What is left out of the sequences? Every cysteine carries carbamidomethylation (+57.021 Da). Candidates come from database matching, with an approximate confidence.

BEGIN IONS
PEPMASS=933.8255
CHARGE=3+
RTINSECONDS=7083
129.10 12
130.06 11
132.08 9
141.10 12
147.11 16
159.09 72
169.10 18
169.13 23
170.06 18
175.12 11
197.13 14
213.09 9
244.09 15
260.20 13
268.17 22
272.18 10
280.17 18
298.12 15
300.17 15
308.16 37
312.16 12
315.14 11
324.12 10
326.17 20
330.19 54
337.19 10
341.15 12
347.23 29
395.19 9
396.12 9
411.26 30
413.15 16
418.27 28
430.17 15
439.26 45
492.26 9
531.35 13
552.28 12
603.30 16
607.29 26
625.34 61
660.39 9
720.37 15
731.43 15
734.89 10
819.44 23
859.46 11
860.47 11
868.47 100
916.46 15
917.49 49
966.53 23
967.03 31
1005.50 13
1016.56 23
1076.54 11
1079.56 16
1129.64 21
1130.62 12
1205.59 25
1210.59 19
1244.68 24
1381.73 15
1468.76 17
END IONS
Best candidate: (-17.03)-QTLLWQDPVPAVSHDLVGEAEIASLK
How sure: 99%
Could also be: none
PTMs: cyclisation to pyroglutamate on the N-terminus | Elemental formula: C127H199N31O40 | Precursor error: +2.0 ppm | Cleavages seen: 20 of 25 | Taxon: Mycobacterium tuberculosis | Observed mass: 2798.455 Da
What each peak is:
868.47	y17(2+)
159.09	Imm-W
625.34	b5
917.49	y9
439.26	b4
308.16	b3-18
967.03	y19(2+) isotope
411.26	a4
347.23	y3
418.27	y4
607.29	int PAVSHD
1244.68	y12
966.53	y19(2+)
169.13	int PV-28
1016.56	y10
268.17	int VPA
1129.64	y11
326.17	b3
169.10	int PA
1468.76	y14
1079.56	y21-17(2+)
147.11	y1
1381.73	y13
430.17	int WQD
244.09	int QD
731.43	y7
300.17	int LW
197.13	int PV
260.20	y2
531.35	y5
129.10	y1-18
141.10	int PA-28
341.15	int QDP
312.16	int DPV
315.14	int WQ
860.47	y8
859.46	y17-18(2+)
272.18	int LW-28
734.89	y14(2+)
660.39	y6
213.09	b2
492.26	int PAVSH

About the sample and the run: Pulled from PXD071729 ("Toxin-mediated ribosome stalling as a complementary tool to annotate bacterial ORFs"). Sample origin: Mycobacterium tuberculosis H37Rv. The protein sample was treated with trypsin for digestion. MS instrument: Orbitrap Eclipse.